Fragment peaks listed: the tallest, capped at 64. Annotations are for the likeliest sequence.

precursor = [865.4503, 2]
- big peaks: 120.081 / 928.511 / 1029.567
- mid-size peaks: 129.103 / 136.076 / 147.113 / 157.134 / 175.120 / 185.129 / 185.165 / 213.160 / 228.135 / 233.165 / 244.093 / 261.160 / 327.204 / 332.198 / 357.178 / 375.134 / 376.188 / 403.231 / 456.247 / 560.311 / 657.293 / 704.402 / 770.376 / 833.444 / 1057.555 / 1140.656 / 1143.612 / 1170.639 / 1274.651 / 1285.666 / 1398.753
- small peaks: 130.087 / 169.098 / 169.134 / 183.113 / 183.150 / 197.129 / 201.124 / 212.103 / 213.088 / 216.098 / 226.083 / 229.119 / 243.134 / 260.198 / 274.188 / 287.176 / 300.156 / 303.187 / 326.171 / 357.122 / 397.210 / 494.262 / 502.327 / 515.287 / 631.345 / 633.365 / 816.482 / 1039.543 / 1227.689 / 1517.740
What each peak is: 129.103 y1-H2O; 130.087 y1-NH3; 147.113 y1; 185.165 a2; 213.160 b2; 260.198 y2; 300.156 int VEA; 326.171 int PVE; 327.204 b3; 357.122 int NEM-H2O; 357.178 int LNE; 375.134 int NEM; 397.210 int PVEA; 456.247 b4; 502.327 y4; 515.287 y9++; 633.365 y5; 657.293 int PVEAME; 704.402 y6; 833.444 y7; 1029.567 y9; 1143.612 y10; 1274.651 y11; 1517.740 y13
Proposed sequence: VLNEMNPVEAMELLK
ID confidence: 0.99
PTMs: none | Molecular formula: C75H128N18O24S2 | Explained intensity: 33% | Bonds covered: 11 of 14 | Neutral mass: 1728.886 Da

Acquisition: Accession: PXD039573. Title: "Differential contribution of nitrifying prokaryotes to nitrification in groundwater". Conditions of this sample: material: groundwater filter biomass (0.2 µm); setting: karstic carbonate rock aquifer groundwater; extract: phenol-chloroform protein extract, in-gel tryptic digest. The digest was prepared with trypsin. Measured on Q Exactive HF (HCD).